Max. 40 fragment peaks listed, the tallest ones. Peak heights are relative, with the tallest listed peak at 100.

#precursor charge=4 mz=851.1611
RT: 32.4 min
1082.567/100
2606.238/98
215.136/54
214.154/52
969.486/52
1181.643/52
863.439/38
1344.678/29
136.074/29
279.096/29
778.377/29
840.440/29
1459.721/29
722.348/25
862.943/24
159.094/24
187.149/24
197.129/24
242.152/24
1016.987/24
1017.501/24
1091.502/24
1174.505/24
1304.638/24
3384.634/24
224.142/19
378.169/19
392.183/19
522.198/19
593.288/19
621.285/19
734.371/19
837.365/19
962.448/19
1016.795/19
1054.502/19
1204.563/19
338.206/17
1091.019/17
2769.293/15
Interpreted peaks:
722.348  y6
837.365  y7 +D
1174.505  y10 +EHA
392.183  y10^3+
1016.987  y18^2+
2606.238  y23
2769.293  y24 +Y
242.152  b2 +QL
224.142  b2-H2O
338.206  b3-NH3
778.377  b6-H2O
1091.502  b9-H2O
214.154  a2
136.074  Imm-Y
Candidate sequences:
#1 QLIYDYPESLFTDSKINSIEHADFDGVER [0.90]
Modified residues: none
Molecular formula: C152H225N37O52
Monoisotopic mass: 3400.6099 Da
Precursor error: +1.6 ppm
Stretches of unproven order: Q1-L2, I3-D5, P7-F11, T12-I19, E20-A22, F24-R29

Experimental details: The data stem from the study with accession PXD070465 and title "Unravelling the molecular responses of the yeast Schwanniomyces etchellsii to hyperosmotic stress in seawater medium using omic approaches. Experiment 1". The sample: organism: Schwanniomyces etchellsii; strain: CECT 11406; material: yeast cells. Proteins were subjected to digestion with trypsin. Instrument = TripleTOF 6600+.